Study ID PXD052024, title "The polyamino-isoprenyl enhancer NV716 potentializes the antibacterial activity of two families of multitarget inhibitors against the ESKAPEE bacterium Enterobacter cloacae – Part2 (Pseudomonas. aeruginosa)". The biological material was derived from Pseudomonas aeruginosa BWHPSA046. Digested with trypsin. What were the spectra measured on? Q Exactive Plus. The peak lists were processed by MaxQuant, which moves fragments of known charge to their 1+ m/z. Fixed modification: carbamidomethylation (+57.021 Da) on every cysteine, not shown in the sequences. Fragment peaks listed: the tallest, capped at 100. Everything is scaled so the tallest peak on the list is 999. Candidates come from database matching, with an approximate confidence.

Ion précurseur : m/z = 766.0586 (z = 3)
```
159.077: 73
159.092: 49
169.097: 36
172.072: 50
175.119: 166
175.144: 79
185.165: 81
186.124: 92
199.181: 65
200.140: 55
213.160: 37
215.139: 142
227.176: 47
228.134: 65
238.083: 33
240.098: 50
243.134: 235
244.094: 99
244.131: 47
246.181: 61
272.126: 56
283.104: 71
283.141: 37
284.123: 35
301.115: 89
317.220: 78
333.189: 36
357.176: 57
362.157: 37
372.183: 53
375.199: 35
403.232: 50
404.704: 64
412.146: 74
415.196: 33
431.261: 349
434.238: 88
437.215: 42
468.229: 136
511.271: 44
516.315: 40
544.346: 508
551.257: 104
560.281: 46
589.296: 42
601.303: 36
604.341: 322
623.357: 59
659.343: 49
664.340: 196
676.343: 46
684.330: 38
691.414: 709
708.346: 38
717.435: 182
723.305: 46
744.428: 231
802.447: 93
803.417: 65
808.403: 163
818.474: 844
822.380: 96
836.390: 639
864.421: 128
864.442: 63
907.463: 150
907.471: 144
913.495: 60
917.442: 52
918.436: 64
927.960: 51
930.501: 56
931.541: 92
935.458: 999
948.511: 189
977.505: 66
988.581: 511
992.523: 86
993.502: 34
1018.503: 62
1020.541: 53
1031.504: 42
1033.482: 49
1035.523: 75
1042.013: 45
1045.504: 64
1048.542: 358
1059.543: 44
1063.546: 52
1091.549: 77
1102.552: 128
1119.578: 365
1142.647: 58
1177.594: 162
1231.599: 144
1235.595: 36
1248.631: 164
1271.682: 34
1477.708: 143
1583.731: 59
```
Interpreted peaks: none made
Match: not identified
Observed mass: 2295.154 Da